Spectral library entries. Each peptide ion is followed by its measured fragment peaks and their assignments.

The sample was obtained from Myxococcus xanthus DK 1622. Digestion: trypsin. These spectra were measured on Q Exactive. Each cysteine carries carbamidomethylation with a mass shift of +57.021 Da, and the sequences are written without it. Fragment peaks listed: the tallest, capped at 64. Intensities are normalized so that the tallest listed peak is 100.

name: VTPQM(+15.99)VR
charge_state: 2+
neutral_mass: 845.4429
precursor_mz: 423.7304
MZ: [70.066, 72.082, 74.061, 84.045, 84.082, 86.097, 86.102, 101.072, 102.056, 104.054, 110.072, 112.087, 115.087, 120.081, 128.107, 129.102, 130.086, 131.081, 136.076, 141.066, 141.103, 143.118, 147.113, 155.082, 155.118, 157.134, 158.093, 159.077, 167.082, 173.093, 173.129, 175.119, 183.077, 183.114, 185.129, 185.165, 187.144, 201.087, 201.123, 215.140, 226.119, 244.092, 246.156, 289.162, 291.672, 315.157, 317.194, 323.671, 374.198, 397.191, 404.188, 421.224, 501.244, 503.262, 517.311, 549.287, 582.338, 620.285, 646.335, 662.315, 687.314, 734.323, 744.334, 762.483]
height: [71, 100, 53, 24, 28, 89, 3, 10, 25, 6, 24, 7, 8, 12, 20, 38, 8, 13, 13, 3, 4, 8, 17, 14, 9, 12, 10, 17, 4, 12, 53, 45, 11, 3, 3, 4, 11, 4, 35, 4, 6, 3, 4, 11, 18, 3, 10, 74, 7, 10, 21, 4, 8, 3, 7, 15, 31, 8, 33, 7, 6, 3, 8, 3]
ann: ["immonium P", "immonium V", "immonium T", "immonium Q-NH3", null, null, null, "immonium Q", null, "immonium M", null, "immonium R-NH3", null, null, null, null, null, null, null, null, null, null, null, null, null, null, "y1-NH3", null, null, null, "a2", "y1", null, "b2-H2O", null, null, null, null, "b2", null, "internal-PQ", null, null, null, "y5-CH4SO²⁺", "y5-NH3²⁺", null, "y5²⁺", "y6²⁺", null, null, "y3", null, null, null, "y4", "y5-CH4SO", null, "y5", null, null, null, null, null]
Estimated probability: 95%

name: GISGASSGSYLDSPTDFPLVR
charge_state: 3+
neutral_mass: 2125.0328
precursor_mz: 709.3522
MZ: [147.076, 155.045, 157.098, 171.076, 171.113, 175.119, 185.093, 195.139, 200.103, 201.124, 216.098, 228.120, 229.119, 229.156, 242.665, 244.167, 258.108, 258.145, 273.120, 274.187, 284.186, 285.117, 290.115, 296.125, 300.182, 314.136, 358.207, 360.156, 372.153, 374.166, 387.275, 426.260, 436.183, 464.180, 472.763, 473.268, 484.325, 495.308, 507.275, 558.312, 558.815, 567.784, 620.375, 631.393, 686.310, 691.434, 746.418, 847.465, 926.515, 944.519, 1013.553, 1031.553, 1116.578, 1128.572, 1134.598, 1146.577, 1147.599, 1218.568, 1259.670]
height: [4, 4, 4, 7, 54, 33, 4, 5, 7, 7, 15, 5, 6, 6, 5, 4, 4, 8, 5, 5, 37, 5, 5, 6, 5, 14, 6, 5, 8, 4, 4, 93, 6, 4, 44, 50, 85, 5, 6, 7, 21, 5, 7, 100, 6, 25, 35, 50, 18, 72, 6, 31, 7, 19, 7, 33, 20, 16, 14]
ann: [null, null, "internal-SP-CO", null, "b2", "y1", "internal-SP", null, null, "internal-IS", "internal-SGA", null, "internal-LD", null, "y4²⁺", null, null, "b3", null, "y2", null, null, null, "internal-PTD-H2O", null, "internal-PTD", null, "internal-DFP", null, null, "y3", null, null, null, "y8²⁺", "y8²⁺ 13C", "y4", null, "y9-H2O²⁺", null, null, null, null, "y5", "b9-H2O", null, "y6", "y7", "y8-H2O", "y8", null, "y9", null, "y10-H2O", null, "y10", null, null, "y11"]
Estimated probability: 99%